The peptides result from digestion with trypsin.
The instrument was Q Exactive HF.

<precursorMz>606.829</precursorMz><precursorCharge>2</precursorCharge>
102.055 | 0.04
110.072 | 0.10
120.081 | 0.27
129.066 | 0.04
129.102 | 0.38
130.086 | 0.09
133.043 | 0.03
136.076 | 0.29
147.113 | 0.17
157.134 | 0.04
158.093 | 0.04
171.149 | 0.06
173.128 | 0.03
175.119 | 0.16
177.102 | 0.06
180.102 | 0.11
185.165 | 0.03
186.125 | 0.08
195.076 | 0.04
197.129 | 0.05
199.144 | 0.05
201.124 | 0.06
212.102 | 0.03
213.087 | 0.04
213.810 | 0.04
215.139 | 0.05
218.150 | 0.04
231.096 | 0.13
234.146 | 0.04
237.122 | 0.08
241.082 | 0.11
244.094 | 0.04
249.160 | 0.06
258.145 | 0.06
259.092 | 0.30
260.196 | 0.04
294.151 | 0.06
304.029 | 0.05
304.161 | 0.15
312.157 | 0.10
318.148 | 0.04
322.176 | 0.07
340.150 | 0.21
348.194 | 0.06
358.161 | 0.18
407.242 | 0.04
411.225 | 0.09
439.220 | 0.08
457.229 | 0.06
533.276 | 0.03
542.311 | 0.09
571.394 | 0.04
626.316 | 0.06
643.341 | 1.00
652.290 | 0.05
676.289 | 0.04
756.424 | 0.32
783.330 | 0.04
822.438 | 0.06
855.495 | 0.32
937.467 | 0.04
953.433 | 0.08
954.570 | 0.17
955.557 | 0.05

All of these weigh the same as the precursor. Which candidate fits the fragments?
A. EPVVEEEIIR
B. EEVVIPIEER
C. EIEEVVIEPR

Answer: B
The matched b and y ions number 2 for A, 11 for B and 2 for C.

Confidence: confident
Fragment ions:
m/z 102.055: a_1
m/z 158.093: y_1-NH3
m/z 171.149: internal VV-CO
m/z 175.119: y_1
m/z 199.144: internal VV
m/z 231.096: a_2
m/z 241.082: b_2-H2O
m/z 259.092: b_2
m/z 304.161: y_2
m/z 322.176: y_5++
m/z 340.150: b_3-H2O
m/z 358.161: b_3
m/z 439.220: b_4-H2O
m/z 457.229: b_4
m/z 542.311: y_9++
m/z 626.316: y_5-NH3
m/z 643.341: y_5
m/z 756.424: y_6
m/z 855.495: y_7
m/z 954.570: y_8